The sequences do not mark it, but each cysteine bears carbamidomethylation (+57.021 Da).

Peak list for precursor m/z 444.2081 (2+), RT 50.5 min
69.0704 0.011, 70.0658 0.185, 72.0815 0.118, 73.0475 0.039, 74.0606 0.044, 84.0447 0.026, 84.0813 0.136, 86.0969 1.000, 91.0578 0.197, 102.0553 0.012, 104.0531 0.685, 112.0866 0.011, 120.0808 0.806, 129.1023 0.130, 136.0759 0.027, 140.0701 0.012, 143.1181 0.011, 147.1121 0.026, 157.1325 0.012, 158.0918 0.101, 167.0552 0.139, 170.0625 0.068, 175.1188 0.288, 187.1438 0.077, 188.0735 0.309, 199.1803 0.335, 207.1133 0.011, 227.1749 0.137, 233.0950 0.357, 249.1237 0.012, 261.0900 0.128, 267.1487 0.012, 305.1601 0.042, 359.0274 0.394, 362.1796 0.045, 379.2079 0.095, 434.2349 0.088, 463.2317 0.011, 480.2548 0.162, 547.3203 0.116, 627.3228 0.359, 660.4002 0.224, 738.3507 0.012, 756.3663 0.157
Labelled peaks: y1 +R at 175.12 | y3 +GF at 379.21 | y4 +T at 480.25 | y5 +F at 627.32 | y6 +E at 756.37 | b2 +ME at 261.09 | y1-17 at 158.09 | y2-17 at 305.16 | y3-17 at 362.18 | y4-17 at 463.23 | y6-18 at 738.35 | a2 at 233.10 | int(FT) at 249.12 | T immonium at 74.06 | E-18 immonium at 84.04 | E immonium at 102.06 | M immonium at 104.05 | R-17 immonium at 112.09 | F immonium at 120.08
Top hit: MEFTGFR
Reliability: confident
Close rivals: nothing close
Elemental formula: C40H58N10O11S; Monoisotopic mass: 886.4007 Da; Precursor error: +1.0 ppm; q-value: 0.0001; Precursor neutral mass: 886.402 Da; Order taken from the database: G5-F6

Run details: This sample is of Arabidopsis thaliana origin. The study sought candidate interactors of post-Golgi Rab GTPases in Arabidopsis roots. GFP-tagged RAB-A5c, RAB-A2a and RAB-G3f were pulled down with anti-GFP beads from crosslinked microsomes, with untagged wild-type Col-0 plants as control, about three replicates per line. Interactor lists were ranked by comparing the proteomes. The digestion used trypsin. Tandem mass spectra were obtained on Q Exactive.